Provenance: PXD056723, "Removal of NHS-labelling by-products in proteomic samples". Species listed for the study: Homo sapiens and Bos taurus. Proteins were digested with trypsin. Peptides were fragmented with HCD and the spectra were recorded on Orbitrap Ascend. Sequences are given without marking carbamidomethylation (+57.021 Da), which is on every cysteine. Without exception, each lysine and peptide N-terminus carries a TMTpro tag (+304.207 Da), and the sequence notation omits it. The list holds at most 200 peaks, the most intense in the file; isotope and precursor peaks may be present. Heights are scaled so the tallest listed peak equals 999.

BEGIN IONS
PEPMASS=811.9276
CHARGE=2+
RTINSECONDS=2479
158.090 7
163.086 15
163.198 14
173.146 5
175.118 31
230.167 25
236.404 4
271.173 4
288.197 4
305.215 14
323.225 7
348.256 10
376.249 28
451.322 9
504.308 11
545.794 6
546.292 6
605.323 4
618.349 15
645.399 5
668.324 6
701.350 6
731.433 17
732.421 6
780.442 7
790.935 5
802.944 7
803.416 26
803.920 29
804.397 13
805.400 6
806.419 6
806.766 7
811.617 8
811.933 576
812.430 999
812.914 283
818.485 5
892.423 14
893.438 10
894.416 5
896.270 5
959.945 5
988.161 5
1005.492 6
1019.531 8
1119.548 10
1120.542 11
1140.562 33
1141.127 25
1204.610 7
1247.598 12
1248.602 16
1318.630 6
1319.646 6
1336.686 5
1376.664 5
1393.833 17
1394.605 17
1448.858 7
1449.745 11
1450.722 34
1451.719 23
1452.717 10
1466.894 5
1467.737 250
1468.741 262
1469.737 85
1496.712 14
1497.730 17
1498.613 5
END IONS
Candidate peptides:
  AQNISSNANMLR	high, 99%
Calculated mass: 1621.8531 Da
Share of listed intensity explained: 58%
Cleavages seen: 8 of 11
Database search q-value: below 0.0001
From protein: Cytoskeleton-associated protein 5 (CKAP5, Q14008)
Position in protein: 1442-1453
Measured neutral mass: 1621.841 Da
Stretches of unproven order: S5-N7, A8-N9
Annotation:
158.090 → y1-17
175.118 → y1
271.173 → y2-17
288.197 → y2
305.215 → whole tag
348.256 → a1
376.249 → b1
504.308 → b2
618.349 → b3
731.433 → b4
803.416 → p-17^2
803.920 → p-17^2 isotope
811.933 → p^2
812.430 → p^2 isotope
892.423 → y8
1019.531 → b7
1119.548 → y10
1204.610 → b9
1247.598 → y11
1248.602 → y11 isotope
1318.630 → b10-17